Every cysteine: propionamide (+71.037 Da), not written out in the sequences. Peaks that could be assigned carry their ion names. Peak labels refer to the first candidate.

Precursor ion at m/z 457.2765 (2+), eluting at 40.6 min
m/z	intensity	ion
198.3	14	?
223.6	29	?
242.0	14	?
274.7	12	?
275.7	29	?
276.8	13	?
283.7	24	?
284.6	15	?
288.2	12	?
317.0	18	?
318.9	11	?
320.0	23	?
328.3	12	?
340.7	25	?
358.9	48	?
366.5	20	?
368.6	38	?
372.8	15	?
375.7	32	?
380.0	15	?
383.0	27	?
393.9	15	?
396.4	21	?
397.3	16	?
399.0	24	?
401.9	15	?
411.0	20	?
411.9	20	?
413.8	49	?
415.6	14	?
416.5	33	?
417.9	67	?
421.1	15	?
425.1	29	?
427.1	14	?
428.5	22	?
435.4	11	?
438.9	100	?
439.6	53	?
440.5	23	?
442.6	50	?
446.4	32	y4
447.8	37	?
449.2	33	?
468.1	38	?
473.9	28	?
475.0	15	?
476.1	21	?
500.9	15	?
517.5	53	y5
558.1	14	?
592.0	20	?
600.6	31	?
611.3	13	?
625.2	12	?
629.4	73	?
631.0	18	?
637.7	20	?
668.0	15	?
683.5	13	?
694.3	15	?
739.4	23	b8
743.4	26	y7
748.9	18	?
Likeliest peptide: AVILAEAAR
Match confidence: near certain
Could also be: -
Modified residues: none | Error: -0.9 ppm | Intensity explained: 8% | Cleavages seen: 4 of 8 | Protein match: Protein HflC (Defa_16660, A0ABQ0E8T0) | Protein positions: 214-222 | Species: Desulfovibrio falkowii | Precursor neutral mass: 912.538 Da

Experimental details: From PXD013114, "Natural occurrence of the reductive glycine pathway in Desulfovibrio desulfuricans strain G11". Derived from Desulfovibrio falkowii. Conditions of this sample: strain: G11 (DSM 7057); material: cells; medium: heterotrophic (acetate/H2/CO2/sulphate); time: late exponential phase. The proteins underwent trypsin digestion. The mass spectrometer used was LTQ Orbitrap, with CID as the fragmentation method. Fragment m/z values are accurate only to about 0.5.